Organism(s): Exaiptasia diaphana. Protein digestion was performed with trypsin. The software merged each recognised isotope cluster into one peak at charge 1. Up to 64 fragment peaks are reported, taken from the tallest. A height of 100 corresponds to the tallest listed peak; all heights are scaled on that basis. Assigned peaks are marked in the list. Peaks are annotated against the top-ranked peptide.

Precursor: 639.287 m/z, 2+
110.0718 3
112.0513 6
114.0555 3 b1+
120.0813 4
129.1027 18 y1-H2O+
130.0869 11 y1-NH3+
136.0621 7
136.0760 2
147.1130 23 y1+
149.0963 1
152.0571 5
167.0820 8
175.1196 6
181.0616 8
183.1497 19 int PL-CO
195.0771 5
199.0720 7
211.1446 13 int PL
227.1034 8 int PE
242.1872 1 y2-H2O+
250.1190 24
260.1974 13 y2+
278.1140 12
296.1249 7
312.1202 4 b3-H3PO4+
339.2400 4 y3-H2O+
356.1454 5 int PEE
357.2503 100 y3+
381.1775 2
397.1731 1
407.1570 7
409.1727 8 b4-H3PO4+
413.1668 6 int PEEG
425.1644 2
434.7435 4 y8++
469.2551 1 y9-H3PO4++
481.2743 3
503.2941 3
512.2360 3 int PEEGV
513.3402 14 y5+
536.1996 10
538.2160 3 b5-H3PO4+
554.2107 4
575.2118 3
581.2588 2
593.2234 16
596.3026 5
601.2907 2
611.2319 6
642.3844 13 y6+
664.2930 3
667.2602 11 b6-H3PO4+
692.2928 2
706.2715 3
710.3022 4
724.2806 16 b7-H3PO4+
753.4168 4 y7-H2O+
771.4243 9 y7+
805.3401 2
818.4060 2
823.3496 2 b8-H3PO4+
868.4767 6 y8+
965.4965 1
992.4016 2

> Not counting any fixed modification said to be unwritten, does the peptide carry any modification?
Yes, the peptide has acetylation on the N-terminus and phosphorylation on S3.

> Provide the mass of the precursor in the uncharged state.
The expression (m/z − 1.00728) × 2 evaluates to 1276.559 Da.

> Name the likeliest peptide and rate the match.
{"(+42.01)-AES(+79.97)PEEGVPLK": "99%"}

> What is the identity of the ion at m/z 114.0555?
m/z 114.0555 is assigned as b1+, that is, the first residue (A), charge 1+.

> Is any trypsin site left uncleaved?
The peptide contains none.